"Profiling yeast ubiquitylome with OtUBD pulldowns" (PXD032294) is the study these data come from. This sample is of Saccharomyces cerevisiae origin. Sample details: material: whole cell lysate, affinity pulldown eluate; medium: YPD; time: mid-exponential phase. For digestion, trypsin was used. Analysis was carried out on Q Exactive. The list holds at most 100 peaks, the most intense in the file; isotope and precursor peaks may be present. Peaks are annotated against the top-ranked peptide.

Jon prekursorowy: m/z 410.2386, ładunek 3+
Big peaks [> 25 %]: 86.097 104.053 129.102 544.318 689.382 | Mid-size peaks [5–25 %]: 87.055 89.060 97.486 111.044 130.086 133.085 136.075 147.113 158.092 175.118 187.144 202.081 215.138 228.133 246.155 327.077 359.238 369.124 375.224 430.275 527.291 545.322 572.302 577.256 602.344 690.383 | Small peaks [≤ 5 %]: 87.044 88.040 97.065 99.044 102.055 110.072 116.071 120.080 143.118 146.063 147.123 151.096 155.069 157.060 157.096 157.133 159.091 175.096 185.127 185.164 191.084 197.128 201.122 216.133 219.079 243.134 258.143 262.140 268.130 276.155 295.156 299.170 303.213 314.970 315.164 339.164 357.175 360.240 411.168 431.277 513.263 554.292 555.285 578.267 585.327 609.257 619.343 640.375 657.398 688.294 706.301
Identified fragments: immonium L/I at 86.097, immonium N at 87.055, b3^2+ at 157.096, y1-NH3 at 158.092, y1 at 175.118, b2 at 216.133, y2 at 246.155, int ALN at 299.170, int PSTA at 357.175, y3 at 359.238, y3 13C at 360.240, y4 at 430.275, y4 13C at 431.277, y5-NH3 at 527.291, y5 at 544.318, y5 13C at 545.322, b6-H2O at 554.292, b6 at 572.302, y6-NH3 at 640.375, y6 at 657.398
Peptide: SKPSTALNAIAR
Certainty: confident
Alternatives: nothing close
Modified residues: none; Theoretical neutral mass: 1227.6935 Da; Mass error: +0.4 ppm; Bond coverage: 8 of 11; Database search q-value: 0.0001; Protein match: Altered inheritance of mitochondria protein 44 (AIM44, Q99299); Organism: Saccharomyces cerevisiae; Precursor neutral mass: 1227.694 Da